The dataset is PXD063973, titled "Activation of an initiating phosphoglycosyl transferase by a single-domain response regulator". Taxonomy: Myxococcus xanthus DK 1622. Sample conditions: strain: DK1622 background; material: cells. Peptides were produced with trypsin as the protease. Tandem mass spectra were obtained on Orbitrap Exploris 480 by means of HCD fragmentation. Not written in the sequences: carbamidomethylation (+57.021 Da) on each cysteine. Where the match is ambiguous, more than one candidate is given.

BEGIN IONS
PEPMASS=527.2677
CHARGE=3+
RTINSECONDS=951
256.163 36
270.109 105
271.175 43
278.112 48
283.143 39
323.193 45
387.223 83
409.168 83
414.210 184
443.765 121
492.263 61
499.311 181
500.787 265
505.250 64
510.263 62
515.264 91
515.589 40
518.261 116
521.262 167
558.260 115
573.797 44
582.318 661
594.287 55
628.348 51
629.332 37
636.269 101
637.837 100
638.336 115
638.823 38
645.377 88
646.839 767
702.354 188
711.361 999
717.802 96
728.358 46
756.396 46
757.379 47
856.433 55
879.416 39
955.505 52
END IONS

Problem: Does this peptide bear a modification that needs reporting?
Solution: None.

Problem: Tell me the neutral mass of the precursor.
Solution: Result 1578.781 Da; calc: (m/z − 1.00728) × 3.

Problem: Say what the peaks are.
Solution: y5+ = 645.38 | y5++ = 323.19 | y6++ +Q = 387.22 | y7++ +L = 443.77 | y8++ +N = 500.79 | y9++ +Y = 582.32 | y10++ +E = 646.84 | y11++ +E = 711.36 | y4-NH3+ = 515.26 | y5-NH3+ = 628.35 | y10-H2O++ = 637.84 | y11-H2O++ = 702.35 | b3-H2O+ = 270.11 | parent-H2O+++ = 521.26 | int(YN) = 278.11 | y10-H2O++ M+1 = 638.34

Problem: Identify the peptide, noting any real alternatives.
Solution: GTEEYNLQLSNRR
Estimated confidence: almost certain, 99%
Other contenders: nothing close

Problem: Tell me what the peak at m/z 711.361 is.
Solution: Ion y11++ is the peak at m/z 711.361: the last 11 residues (EEYNLQLSNRR), charge 2+.

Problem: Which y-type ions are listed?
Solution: y5, y6, y7, y8, y9, y10 and y11.

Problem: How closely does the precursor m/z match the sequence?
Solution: The m/z should be 527.2656 in theory, so the error is +3.9 ppm.